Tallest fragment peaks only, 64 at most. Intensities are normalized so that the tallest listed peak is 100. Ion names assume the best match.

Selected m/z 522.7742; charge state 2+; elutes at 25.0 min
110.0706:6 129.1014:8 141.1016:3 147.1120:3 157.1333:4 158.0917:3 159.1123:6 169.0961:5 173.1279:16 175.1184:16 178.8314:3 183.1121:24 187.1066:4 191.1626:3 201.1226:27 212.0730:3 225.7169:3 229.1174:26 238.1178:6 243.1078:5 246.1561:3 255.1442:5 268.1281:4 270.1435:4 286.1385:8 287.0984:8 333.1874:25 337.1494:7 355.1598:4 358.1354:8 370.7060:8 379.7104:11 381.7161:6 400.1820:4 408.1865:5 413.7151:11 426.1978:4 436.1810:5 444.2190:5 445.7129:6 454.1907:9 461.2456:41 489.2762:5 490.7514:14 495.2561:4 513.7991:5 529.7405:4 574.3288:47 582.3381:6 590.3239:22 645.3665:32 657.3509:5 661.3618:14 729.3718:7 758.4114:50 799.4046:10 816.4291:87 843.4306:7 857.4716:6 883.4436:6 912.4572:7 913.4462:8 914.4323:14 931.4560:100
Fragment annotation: 158.0917 (y1-NH3+), 175.1184 (y1+), 201.1226 (a2+), 229.1174 (b2+), 243.1078 (int(GNA)), 246.1561 (y2+), 268.1281 (b3-H2O+), 286.1385 (b3+), 287.0984 (int(N[+0.9840]GN)), 333.1874 (y3+), 358.1354 (int(N[+0.9840]GNA)), 400.1820 (b4+), 444.2190 (y4-NH3+), 454.1907 (b5-NH3+), 461.2456 (y4+), 574.3288 (y5+), 645.3665 (y6+), 816.4291 (y8+), 913.4462 (y9-H2O+), 914.4323 (y9-NH3+), 931.4560 (y9+)
Candidates:
1. IN[+0.9840]GNALQSAR (confident)
PTMs: deamidation on N2; Elemental formula: C42H73N15O16; Share of listed intensity explained: 58%; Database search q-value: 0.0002; Source protein: Acriflavin resistance protein (Fjoh_4285, A5FBY4); Location: 990-999; Organism: Flavobacterium johnsoniae; Precursor neutral mass: 1043.534 Da; Order not shown by the fragments: none

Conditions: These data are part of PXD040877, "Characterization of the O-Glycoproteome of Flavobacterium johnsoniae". Sample organism: Flavobacterium johnsoniae UW101. Sample conditions: strain: UW101; extract: SDS-PAGE gel bands, trypsin digest. Digested with trypsin. Instrument: Orbitrap Fusion Lumos.